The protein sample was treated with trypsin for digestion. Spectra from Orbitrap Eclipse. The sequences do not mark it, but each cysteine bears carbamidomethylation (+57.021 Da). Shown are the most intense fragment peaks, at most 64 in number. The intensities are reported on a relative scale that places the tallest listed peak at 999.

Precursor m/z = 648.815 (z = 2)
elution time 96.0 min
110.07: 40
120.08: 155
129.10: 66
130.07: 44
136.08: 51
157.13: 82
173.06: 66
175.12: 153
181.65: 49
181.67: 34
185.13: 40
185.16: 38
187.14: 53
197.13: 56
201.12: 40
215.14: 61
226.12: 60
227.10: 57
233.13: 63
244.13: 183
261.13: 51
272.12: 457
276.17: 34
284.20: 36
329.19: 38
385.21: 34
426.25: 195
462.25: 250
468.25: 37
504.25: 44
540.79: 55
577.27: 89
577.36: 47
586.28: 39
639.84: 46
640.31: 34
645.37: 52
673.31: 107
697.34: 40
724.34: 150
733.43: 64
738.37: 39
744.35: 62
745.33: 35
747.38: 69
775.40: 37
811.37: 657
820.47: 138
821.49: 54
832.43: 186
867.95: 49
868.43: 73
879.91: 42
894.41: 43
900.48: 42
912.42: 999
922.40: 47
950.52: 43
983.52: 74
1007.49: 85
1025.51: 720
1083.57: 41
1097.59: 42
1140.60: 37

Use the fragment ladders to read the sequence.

The precursor m/z of 648.815 at charge 2+ translates to a neutral mass of 1295.615 Da.

y fragments, read from the C-terminus, starting with one water and one proton (19.018):
y1 175.12: +156.10 = R
y2 276.17: +101.05 = T
y3 462.25: +186.08 = W
y4 577.27: +115.02 = D
y5 724.34: +147.07 = F
y6 811.37: +87.03 = S
y7 912.42: +101.05 = T
y8 1025.51: +113.09 = L/I
Spacing between the final y ion and MH+: 271.11 = possibly D + R

b ladder, starting at 1.007 for a proton, read from the N-terminus:
b2 173.06: +172.05 = possibly D + G
b3 272.12: +99.06 = V
b4 385.21: +113.09 = L/I

So far the sequence reads [172.05 Da]VLTSFDWTR, with masses in place of the unread parts. I and L are not distinguished.

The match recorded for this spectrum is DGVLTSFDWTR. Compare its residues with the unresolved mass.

- DG: calculated 172.048, observed 172.05
The whole peptide comes to 1295.615 Da, against 1295.615 measured.

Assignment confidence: 99%
Annotated peaks: y1 (175.12) | y2 (276.17) | y3 (462.25) | y4 (577.27) | y5 (724.34) | y6 (811.37) | y7 (912.42) | y8 (1025.51) | b2 (173.06) | b3 (272.12) | b4 (385.21) | y7-18 (894.41) | y8-18 (1007.49) | y8-18(2+) (504.25) | b5-18 (468.25) | a3 (244.13) | LT-28 internal (187.14) | LT-18 internal (197.13) | LT internal (215.14) | imm F (120.08)